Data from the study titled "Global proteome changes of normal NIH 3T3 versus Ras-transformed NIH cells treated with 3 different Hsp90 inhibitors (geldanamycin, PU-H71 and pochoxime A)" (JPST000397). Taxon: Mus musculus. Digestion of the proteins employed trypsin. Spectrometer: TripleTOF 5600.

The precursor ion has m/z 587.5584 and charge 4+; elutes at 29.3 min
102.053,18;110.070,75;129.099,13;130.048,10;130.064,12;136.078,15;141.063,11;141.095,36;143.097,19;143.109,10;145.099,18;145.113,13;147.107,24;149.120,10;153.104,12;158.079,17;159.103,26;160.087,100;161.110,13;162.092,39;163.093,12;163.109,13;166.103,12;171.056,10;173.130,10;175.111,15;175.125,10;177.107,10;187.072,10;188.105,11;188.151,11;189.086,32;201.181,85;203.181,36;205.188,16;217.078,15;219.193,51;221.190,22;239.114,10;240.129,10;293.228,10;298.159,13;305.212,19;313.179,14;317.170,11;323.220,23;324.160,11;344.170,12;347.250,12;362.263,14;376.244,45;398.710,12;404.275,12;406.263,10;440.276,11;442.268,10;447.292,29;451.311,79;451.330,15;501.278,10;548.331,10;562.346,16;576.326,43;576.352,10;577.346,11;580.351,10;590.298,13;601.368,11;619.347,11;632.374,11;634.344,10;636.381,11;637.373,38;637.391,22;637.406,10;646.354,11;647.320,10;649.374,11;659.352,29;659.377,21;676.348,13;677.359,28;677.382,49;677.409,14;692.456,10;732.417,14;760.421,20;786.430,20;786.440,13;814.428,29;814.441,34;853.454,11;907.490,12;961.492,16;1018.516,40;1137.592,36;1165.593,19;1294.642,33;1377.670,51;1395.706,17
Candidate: [iTRAQ8plex]-AAETHFGFETVSEGEK[iTRAQ8plex] (0.90)
PTMs: an iTRAQ 8-plex tag on the N-terminus and an iTRAQ 8-plex tag on K16; Chemical formula: C90[13C]14H159N25[15N]2O34; Calculated monoisotopic mass: 2346.1953 Da; Intensity explained: 35%; Backbone bonds with an ion: 14 of 15; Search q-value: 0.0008; Observed mass: 2346.204 Da; Order taken from the database: S12-E13
Marked peaks:
102.053,imm E
110.070,imm H
305.212,tag ion
376.244,b1
398.710,b5-18^2
447.292,b2
451.311,y1
548.331,a3
562.346,y2-18
576.326,b3
580.351,y2
637.391,y3
659.377,b4-18
677.382,b4
786.440,a5
814.441,b5
853.454,y5
961.492,b6
1018.516,b7
1137.592,a8
1165.593,b8
1294.642,b9
1377.670,b10-18
1395.706,b10